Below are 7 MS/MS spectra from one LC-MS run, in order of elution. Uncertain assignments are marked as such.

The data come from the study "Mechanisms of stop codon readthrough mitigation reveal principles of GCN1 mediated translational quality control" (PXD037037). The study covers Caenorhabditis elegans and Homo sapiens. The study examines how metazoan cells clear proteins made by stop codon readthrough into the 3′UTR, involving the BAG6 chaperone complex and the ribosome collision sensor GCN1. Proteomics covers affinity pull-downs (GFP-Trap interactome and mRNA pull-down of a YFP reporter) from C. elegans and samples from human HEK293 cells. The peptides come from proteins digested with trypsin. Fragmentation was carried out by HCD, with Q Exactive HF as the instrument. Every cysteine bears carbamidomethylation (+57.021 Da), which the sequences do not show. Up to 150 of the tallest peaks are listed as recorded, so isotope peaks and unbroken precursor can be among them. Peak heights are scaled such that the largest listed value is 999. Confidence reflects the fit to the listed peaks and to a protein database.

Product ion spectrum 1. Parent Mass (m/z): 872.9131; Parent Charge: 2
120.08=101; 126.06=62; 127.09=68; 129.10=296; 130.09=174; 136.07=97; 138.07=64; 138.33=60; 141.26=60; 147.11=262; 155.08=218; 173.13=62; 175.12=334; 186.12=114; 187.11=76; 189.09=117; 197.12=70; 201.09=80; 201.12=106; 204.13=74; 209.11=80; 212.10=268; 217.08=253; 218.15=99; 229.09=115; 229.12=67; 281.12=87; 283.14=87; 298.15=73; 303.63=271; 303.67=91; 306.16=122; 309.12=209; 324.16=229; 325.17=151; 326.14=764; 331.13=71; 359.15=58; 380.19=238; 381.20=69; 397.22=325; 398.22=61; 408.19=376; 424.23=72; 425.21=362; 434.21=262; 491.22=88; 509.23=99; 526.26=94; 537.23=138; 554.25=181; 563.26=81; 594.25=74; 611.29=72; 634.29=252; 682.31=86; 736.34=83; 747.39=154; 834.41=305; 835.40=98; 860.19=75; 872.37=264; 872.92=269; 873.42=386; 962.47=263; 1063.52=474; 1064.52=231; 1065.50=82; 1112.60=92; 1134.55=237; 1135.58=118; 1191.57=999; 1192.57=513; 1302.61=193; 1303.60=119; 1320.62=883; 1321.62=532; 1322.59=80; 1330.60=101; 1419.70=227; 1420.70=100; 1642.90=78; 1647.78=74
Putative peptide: PGGNVEGATQSLAEQMR - near certain, 99%
Mods: none
Peak annotations: 127.09 = a2, 155.08 = b2, 173.13 = int. SL-CO, 175.12 = y1, 201.09 = int. AE, 201.12 = int. SL, 212.10 = b3, 229.09 = int. GGN, 229.12 = int. VE, 298.15 = a4, 306.16 = y2, 309.12 = b4-NH3, 326.14 = b4, 397.22 = a5, 408.19 = b5-NH3, 425.21 = b5, 434.21 = y3, 526.26 = a6, 537.23 = b6-NH3, 554.25 = b6, 563.26 = y4, 594.25 = b7-NH3, 634.29 = y5, 682.31 = b8, 747.39 = y6, 834.41 = y7, 872.92 = precursor++, 873.42 = precursor++ iso1, 962.47 = y8, 1063.52 = y9, 1064.52 = y9 iso1, 1134.55 = y10, 1191.57 = y11, 1192.57 = y11 iso1, 1302.61 = y12-H2O, 1303.60 = y12-NH3, 1320.62 = y12, 1321.62 = y12 iso1, 1419.70 = y13, 1420.70 = y13 iso1, 1647.78 = y16

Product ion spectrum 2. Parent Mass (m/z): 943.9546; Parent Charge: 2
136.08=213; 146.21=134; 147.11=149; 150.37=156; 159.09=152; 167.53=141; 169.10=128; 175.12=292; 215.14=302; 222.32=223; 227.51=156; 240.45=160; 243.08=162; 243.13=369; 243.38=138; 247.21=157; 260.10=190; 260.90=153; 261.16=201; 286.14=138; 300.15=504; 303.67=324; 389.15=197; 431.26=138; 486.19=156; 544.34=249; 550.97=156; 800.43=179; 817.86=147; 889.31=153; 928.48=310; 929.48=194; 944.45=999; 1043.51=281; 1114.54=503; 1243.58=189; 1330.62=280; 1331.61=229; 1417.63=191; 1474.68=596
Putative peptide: LEGLGSSEADQD(-h2o)GLASTVR - likely, 65%; else LEGLGSSEADQDGLAS(-h2o)TVR - long shot, 10%; else LEGLGSSEADQDGLAST(-h2o)VR - long shot, 5%
Peak annotations, assuming the first: 175.12 = y1, 215.14 = a2, 243.13 = b2, 300.15 = b3, 800.43 = y8, 928.48 = y9, 929.48 = y9 iso1, 1043.51 = y10, 1114.54 = y11, 1243.58 = y12, 1330.62 = y13, 1417.63 = y14, 1474.68 = y15

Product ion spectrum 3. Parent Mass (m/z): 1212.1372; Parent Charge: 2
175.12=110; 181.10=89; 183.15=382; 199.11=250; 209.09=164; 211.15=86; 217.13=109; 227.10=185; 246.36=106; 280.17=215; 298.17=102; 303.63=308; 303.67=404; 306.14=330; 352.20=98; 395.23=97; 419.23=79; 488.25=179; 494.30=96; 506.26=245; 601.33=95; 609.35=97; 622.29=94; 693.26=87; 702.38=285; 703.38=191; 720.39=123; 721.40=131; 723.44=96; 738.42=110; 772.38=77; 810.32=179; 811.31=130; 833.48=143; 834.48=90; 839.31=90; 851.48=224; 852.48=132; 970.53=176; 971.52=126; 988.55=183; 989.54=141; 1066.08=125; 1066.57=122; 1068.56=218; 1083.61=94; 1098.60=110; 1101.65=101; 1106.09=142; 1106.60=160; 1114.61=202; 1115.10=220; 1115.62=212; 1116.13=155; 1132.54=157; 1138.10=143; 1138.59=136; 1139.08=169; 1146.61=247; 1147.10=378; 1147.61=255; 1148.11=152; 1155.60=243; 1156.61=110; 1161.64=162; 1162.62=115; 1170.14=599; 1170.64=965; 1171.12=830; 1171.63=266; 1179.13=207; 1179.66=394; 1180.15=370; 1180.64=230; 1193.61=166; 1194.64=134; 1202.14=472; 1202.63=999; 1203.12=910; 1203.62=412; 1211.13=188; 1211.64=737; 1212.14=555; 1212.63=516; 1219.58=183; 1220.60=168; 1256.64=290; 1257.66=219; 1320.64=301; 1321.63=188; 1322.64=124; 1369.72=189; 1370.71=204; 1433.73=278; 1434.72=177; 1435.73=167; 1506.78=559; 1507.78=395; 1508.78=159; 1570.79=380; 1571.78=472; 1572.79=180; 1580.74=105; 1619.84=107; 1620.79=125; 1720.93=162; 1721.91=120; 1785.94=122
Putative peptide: EPPLSLTIHLTSPVVREEM(ox)EK picked at isotope +2 - very likely, 90%
Mods: oxidation on M19
Peak annotations: 199.11 = a2, 209.09 = b2-H2O, 227.10 = b2, 306.14 = b3-H2O, 352.20 = int. TIH, 395.23 = int. PPLS, 419.23 = b4-H2O, 506.26 = b5-H2O, 720.39 = b7-H2O, 738.42 = b7, 833.48 = b8-H2O, 834.48 = b8-H2O iso1, 851.48 = b8, 852.48 = b8 iso1, 970.53 = b9-H2O, 971.52 = b9-H2O iso1, 988.55 = b9, 989.54 = b9 iso1, 1068.56 = y9-CH4SO, 1083.61 = b10-H2O, 1114.61 = y20-CH4SO++, 1115.10 = y20-CH4SO++ iso1, 1115.62 = y20-CH4SO++ iso2, 1132.54 = y9, 1138.10 = b20++, 1146.61 = y20++, 1147.10 = y20++ iso1, 1147.61 = y20++ iso2, 1148.11 = y20++ iso3, 1155.60 = y10-CH4SO, 1179.13 = precursor-CH4SO++, 1202.14 = precursor-H2O++, 1202.63 = precursor-NH3++, 1203.12 = precursor-NH3++ iso1, 1203.62 = precursor-NH3++ iso2, 1211.13 = precursor++, 1211.64 = precursor++ iso1, 1212.14 = precursor++ iso2, 1219.58 = y10, 1320.64 = y11, 1369.72 = y12-CH4SO, 1433.73 = y12, 1570.79 = y13

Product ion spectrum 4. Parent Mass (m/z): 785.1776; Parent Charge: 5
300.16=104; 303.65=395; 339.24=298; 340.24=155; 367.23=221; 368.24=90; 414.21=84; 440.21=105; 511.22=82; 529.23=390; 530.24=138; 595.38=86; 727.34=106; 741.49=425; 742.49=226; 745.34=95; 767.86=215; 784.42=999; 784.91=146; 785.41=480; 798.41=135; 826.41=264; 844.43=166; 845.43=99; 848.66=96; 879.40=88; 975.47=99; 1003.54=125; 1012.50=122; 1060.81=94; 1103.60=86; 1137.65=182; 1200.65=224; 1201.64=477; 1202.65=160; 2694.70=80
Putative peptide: EQRDPTVHDDVLELEM(ox)DELNRHECMAPLTALVK picked at isotope +2 - toss-up, 50%
Peak annotations: 414.21 = b3, 511.22 = b4-H2O, 529.23 = b4, 530.24 = b4 iso1, 595.38 = int. PLTALV, 727.34 = b6, 741.49 = y7, 742.49 = y7 iso1, 767.86 = b13++, 798.41 = a7, 826.41 = b7, 1103.60 = y10

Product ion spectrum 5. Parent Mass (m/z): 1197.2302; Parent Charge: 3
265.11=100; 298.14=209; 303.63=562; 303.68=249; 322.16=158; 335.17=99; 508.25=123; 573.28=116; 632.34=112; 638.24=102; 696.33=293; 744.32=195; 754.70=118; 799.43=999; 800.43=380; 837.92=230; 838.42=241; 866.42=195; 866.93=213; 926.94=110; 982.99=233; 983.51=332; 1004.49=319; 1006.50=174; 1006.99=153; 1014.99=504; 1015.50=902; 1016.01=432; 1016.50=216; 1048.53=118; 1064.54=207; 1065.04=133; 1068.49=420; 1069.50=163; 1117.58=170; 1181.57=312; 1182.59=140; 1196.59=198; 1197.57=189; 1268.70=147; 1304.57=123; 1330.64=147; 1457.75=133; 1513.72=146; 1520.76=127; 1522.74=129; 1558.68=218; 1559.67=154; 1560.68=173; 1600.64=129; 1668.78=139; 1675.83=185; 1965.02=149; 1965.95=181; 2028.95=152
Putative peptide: SGQDQLDSQQEGWVPEAGPGPLELGSEVSTSVM(ox)R picked at isotope +3 - very likely, 90%
Mods: oxidation on M33
Peak annotations: 298.14 = int. PEA, 322.16 = y2, 508.25 = y4, 632.34 = y6-CH4SO, 696.33 = y6, 744.32 = b7, 837.92 = y16++, 838.42 = y16++ iso1, 866.42 = y17++, 866.93 = y17++ iso1, 1006.50 = y20-NH3++, 1014.99 = y20++, 1015.50 = y20++ iso1, 1064.54 = y21++, 1065.04 = y21++ iso1, 1068.49 = y10, 1069.50 = y10 iso1, 1117.58 = y11-CH4SO, 1181.57 = y11, 1520.76 = y14, 1558.68 = b14, 1559.67 = b14 iso1, 1560.68 = b14 iso2, 2028.95 = y20

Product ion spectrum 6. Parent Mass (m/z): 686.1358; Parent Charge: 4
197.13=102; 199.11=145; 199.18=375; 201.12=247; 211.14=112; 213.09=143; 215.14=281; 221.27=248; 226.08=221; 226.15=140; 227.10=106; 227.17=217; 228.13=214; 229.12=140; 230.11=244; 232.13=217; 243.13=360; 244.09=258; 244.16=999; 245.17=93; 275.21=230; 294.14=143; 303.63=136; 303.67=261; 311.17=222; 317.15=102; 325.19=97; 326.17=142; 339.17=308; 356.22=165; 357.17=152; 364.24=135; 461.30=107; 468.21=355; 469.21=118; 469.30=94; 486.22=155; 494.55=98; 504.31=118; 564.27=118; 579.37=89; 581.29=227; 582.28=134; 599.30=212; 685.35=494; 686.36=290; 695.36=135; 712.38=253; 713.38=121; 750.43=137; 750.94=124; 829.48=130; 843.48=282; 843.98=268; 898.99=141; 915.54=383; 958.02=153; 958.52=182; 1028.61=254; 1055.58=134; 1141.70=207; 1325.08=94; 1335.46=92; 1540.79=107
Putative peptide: ENLELILTQSVENVGVRGDLVSVKK picked at isotope +2 - very likely, 90%
Mods: none
Peak annotations: 226.08 = b2-H2O, 244.09 = b2, 275.21 = y2, 317.15 = int. TQS, 339.17 = b3-H2O, 356.22 = int. LEL, 357.17 = b3, 461.30 = y4, 468.21 = b4-H2O, 469.21 = b4-H2O iso1, 469.30 = int. LELI, 486.22 = b4, 581.29 = b5-H2O, 582.28 = b5-NH3, 599.30 = b5, 695.36 = b6-NH3, 712.38 = b6, 750.43 = y14++, 843.48 = y16++, 843.98 = y16++ iso1, 898.99 = y17-NH3++, 958.02 = y18++, 958.52 = y18++ iso1

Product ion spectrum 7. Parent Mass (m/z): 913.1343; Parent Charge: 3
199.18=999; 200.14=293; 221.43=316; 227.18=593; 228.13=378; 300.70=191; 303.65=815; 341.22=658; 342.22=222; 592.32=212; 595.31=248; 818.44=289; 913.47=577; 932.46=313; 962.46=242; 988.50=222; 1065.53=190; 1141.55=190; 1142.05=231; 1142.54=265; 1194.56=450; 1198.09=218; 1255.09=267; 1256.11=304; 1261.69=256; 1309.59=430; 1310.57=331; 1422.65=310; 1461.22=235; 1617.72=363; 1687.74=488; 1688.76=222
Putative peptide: IINLSSLAHVAGHIDFDDLNWQTR picked at isotope +2 - very likely, 90%
Mods: none
Peak annotations: 199.18 = a2, 200.14 = int. IN-CO, 227.18 = b2, 228.13 = int. IN, 341.22 = b3, 342.22 = b3 iso1, 932.46 = y7, 962.46 = y16++, 1141.55 = y20++, 1142.05 = y20++ iso1, 1194.56 = y9, 1198.09 = y21++, 1255.09 = y22++, 1309.59 = y10, 1422.65 = y11